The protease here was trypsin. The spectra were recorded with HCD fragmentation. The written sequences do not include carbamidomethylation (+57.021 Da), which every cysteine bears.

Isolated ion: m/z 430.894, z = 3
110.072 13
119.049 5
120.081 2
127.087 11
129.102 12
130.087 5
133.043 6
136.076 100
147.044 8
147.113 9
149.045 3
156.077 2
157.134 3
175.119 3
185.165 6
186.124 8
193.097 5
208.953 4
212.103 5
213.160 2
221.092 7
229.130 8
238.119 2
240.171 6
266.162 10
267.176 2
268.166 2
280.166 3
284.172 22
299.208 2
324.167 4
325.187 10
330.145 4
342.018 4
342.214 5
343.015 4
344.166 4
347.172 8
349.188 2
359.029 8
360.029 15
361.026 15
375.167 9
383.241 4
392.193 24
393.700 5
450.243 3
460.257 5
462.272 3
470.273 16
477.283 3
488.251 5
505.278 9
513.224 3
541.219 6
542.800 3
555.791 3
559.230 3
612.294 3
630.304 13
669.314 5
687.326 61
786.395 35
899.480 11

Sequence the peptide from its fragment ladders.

Taking the precursor at m/z 430.894 with its charge of 3+, we get a neutral mass of 1289.660 Da.

The y ladder begins at 19.018 (water plus a proton) and is read from the C-terminus:
y1 147.113: +128.095 = K
y2 284.172: +137.059 = H
y3 383.241: +99.069 = V
y4 470.273: +87.032 = S
y5 630.304: +160.031 = C(+57.02)
y6 687.326: +57.022 = G
y7 786.395: +99.069 = V
y8 899.480: +113.085 = L/I
What remains between the final y ion and the whole peptide (MH+)? 391.19 = a gap, left open

b-ion ladder, read starting at the N-terminus, from a single proton (1.007):
b ion 392.193: +391.186 = a gap, left open
b ion 505.278: +113.085 = L/I

From these steps alone: [391.186 Da]LVGCSVHK. Mass does not tell L from I, so L stands for either.

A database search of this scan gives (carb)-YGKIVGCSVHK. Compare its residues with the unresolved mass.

- (carb)-YGK: calculated 391.186, observed 391.186
Whole peptide: calculated 1289.655 Da, measured 1289.660.

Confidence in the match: 99%
Peaks accounted for:
110.072 imm(H)
129.102 y1-H2O
130.087 y1-NH3
133.043 imm(C(cam))
136.076 imm(Y)
147.113 y1
185.165 internal-IV-CO
186.124 internal-GK
213.160 internal-IV
266.162 y2-H2O
284.172 y2
299.208 internal-GKI
324.167 internal-SVH
344.166 y6^2
375.167 b3-NH3
383.241 y3
392.193 b3
393.700 y7^2
450.243 y8^2
470.273 y4
477.283 a4
488.251 b4-NH3
505.278 b4
542.800 y10^2
612.294 y5-H2O
630.304 y5
669.314 y6-H2O
687.326 y6
786.395 y7
899.480 y8